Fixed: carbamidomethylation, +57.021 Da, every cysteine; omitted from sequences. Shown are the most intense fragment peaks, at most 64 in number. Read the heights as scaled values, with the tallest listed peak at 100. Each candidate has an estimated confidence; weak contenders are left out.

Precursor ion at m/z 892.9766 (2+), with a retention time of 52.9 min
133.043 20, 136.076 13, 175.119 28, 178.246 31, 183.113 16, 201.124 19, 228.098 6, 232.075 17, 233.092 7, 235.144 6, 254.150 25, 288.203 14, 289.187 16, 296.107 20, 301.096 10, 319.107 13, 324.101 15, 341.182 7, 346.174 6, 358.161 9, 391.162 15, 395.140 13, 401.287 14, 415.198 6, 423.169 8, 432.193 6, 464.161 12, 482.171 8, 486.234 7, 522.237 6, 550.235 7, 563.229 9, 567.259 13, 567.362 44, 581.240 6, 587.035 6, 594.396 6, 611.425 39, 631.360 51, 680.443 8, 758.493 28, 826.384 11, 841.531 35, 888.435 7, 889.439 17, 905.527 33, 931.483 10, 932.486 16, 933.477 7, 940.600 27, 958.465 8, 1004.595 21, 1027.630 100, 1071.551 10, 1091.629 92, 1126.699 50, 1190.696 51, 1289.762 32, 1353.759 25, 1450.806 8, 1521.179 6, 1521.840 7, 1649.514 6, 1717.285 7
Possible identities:
#1 LSACYVSVM[+15.9949]FPILIR, probability 0.99
Chemical formula: C82H133N19O21S2
Calculated mass: 1783.9365 Da
Share of listed intensity explained: 62%
Bonds covered: 11 of 14
Precursor neutral mass: 1783.939 Da
Order not shown by the fragments: L1-S2, A3-C4, P11-I12
Marked peaks: 175.119: y1; 288.203: y2; 401.287: y3; 611.425: y5; 758.493: y6; 905.527: y7; 1004.595: y8; 1091.629: y9; 1190.696: y10; 1353.759: y11; 201.124: b2; 432.193: b4; 594.396: y5-NH3; 841.531: y7-CH4SO; 940.600: y8-CH4SO; 1027.630: y9-CH4SO; 1126.699: y10-CH4SO; 1289.762: y11-CH4SO; 183.113: b2-H2O; 254.150: b3-H2O; 301.096: int SAC-H2O; 319.107: int SAC; 395.140: int ACY; 423.169: int CYV; 482.171: int SACY; 133.043: immonium C(cam); 136.076: immonium Y

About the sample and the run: Sample source (organism): Prevotella intermedia ATCC 25611 = DSM 20706. Sample conditions: strain: ATCC 25611. The enzyme used for digestion was trypsin. Measured on Orbitrap Fusion Lumos (HCD).